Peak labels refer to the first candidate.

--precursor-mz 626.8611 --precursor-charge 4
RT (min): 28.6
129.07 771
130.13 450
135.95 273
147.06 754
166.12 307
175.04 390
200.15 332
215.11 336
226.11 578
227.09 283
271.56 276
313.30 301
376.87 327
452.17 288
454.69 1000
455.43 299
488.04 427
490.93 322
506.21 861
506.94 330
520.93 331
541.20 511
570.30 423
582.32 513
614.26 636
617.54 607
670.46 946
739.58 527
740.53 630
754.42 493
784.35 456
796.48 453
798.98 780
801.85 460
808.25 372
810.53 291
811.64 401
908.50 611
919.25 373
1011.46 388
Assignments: 129.07 -> y1-H2O; 147.06 -> y1; 271.56 -> y5 2+; 541.20 -> y5; 614.26 -> b6; 670.46 -> b13 2+; 739.58 -> y15 2+; 740.53 -> y7; 798.98 -> b16 2+; 811.64 -> y8; 908.50 -> y9
Possible sequences:
- SGPKPFTSPKPTNVSAPAAKPVVVK, probability 90%
Modifications: none
Calculated mass: 2503.4162 Da
Precursor mass error: -0.4 ppm
Explained intensity: 36%
Bond coverage: 8 of 24
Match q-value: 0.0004
Precursor neutral mass: 2503.415 Da
Residues the ladder does not order: S1-F6, T7-K10, P11-N13, V14-A16, A19-K20, P21-V24

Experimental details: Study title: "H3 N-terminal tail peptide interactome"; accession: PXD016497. Species of origin: Xenopus laevis. Recorded for this sample: material: egg extract; extract: biotinylated H3.3 N-terminal tail peptide pull-down, streptavidin beads. Digestion: trypsin. Data were collected with HCD fragmentation on Orbitrap Fusion. Fragment tolerance: 0.5 m/z.